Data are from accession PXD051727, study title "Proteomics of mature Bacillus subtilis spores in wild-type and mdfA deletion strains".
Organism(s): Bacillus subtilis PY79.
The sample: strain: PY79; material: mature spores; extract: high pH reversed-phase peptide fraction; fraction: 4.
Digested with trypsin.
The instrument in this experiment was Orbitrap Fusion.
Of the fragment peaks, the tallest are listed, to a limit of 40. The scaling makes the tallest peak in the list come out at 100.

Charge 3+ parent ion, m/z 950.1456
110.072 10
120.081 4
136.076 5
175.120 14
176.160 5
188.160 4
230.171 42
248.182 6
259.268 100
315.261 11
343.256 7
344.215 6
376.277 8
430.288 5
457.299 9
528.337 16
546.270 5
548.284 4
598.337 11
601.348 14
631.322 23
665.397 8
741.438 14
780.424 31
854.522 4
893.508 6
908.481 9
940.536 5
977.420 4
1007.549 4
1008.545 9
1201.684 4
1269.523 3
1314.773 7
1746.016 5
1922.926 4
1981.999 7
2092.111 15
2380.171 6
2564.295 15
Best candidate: (+229.16)-NIAHDINQM(+15.99)QNQQEIIDYLFR
Reliability: good
Elemental formula: C121[13C]4H195N34[15N]O39S; Precursor error: -0.9 ppm; Backbone bonds with an ion: 9 of 20; Protein: Uncharacterized protein YbfF (ybfF, O31446); Location: 13-33; Species: Bacillus subtilis
Explained peaks:
  110.072 imm. H
  120.081 imm. F
  136.076 imm. Y
  175.120 y1
  230.171 tag ion
  344.215 b1
  457.299 b2
  528.337 b3
  598.337 y4
  665.397 b4
  780.424 b5
  893.508 b6
  1007.549 b7